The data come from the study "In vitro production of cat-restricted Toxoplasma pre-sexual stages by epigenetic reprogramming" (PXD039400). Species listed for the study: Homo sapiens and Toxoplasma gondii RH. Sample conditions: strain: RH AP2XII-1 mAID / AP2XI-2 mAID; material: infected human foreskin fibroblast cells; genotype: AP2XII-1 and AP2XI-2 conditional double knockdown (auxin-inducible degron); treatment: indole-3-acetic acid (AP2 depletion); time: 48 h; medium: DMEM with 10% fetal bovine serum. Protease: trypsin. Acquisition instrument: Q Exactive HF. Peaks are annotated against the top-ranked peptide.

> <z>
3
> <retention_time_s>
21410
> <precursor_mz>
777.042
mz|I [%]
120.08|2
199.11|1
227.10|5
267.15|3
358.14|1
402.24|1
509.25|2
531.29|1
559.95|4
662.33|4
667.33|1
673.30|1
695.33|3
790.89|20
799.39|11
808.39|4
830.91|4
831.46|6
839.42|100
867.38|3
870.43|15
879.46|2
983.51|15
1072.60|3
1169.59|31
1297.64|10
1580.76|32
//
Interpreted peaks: 402.24 y3 +NLR, 531.29 y4 +E, 662.33 y5 +M, 799.39 y6 +H, 870.43 y7 +A, 983.51 y8 +L, 1169.59 y9 +W, 1297.64 y10 +Q, 1580.76 y12 +PW, 790.89 y12²⁺, 839.42 y13²⁺ +P, 830.91 y13-NH3²⁺, 267.15 a2, 199.11 int(PE-CO), 227.10 int(PE), 358.14 int(PEM), 509.25 int(PPWQ), 695.33 int(PPWQW), 120.08 immonium F
Best match: FFPEMPPWQWLAHMENLR 0.99
Mods: none | Molecular formula: C111H153N27O25S2 | Explained intensity: 92% | Observed mass: 2328.104 Da | Order taken from the database: F1-M5, P7-W8, N16-R18